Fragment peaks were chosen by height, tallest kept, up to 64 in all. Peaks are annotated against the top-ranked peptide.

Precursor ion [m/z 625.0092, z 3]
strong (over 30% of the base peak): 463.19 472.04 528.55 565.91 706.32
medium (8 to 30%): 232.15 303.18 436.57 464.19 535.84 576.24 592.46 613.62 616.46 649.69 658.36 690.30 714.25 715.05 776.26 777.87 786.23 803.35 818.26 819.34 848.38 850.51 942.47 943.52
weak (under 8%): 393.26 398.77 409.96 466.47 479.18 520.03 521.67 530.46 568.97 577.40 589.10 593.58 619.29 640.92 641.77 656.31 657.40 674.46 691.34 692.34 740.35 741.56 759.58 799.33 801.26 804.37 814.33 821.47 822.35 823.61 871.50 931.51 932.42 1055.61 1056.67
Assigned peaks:
- 232.15: y2 +GR
- 303.18: y3 +A
- 463.19: y4 +C[Carbamidomethyl]
- 576.24: y5 +L
- 690.30: y6 +N
- 818.26: y7 +Q
- 931.51: y8 +I
- 530.46: y10^2 +GA
- 565.91: y11^2 +A
- 656.31: b4
- 871.50: b7 +SAG
- 942.47: b8 +A
- 472.04: b8^2
- 1055.61: b9 +I
- 528.55: b9^2
- 592.46: b10^2 +Q
- 649.69: b11^2 +N
- 706.32: b12^2 +L
- 786.23: b13^2 +C[Carbamidomethyl]
- 821.47: b14^2 +A
- 464.19: y4 iso1
- 577.40: y5 iso1
- 691.34: y6 iso1
- 819.34: y7 iso1
- 932.42: y8 iso1
- 943.52: b8 iso1
- 1056.67: b9 iso1
Proposed peptides:
  [TMT6plex]-ILEASAGAIQNLC[Carbamidomethyl]AGR (99%)
Mods: a TMT 6/10/11-plex tag on the N-terminus and carbamidomethylation on C13; Chemical formula: C76[13C]4H138N23[15N]O25S; Calculated monoisotopic mass: 1872.0090 Da; Mass error: -1.7 ppm; Share of listed intensity explained: 65%; Backbone bonds with an ion: 11 of 15; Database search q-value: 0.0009; Source protein: Catenin delta-1 (CTNND1, O60716); Protein positions: 680-695; Species: Homo sapiens; Order not shown by the fragments: I1-A4, G15-R16

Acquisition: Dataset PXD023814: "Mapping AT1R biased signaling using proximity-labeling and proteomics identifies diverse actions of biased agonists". Organism of origin: Homo sapiens. Sample details: material: cells (streptavidin-enriched proximity-labeled proteins); genotype: doxycycline-inducible AT1R-APEX overexpression; extract: biotin-streptavidin enrichment; method: TMT multiplexed labeling, Orbitrap. For digestion, trypsin was used. Dissociation method: CID. MS2 resolution: low (0.5 m/z tolerance).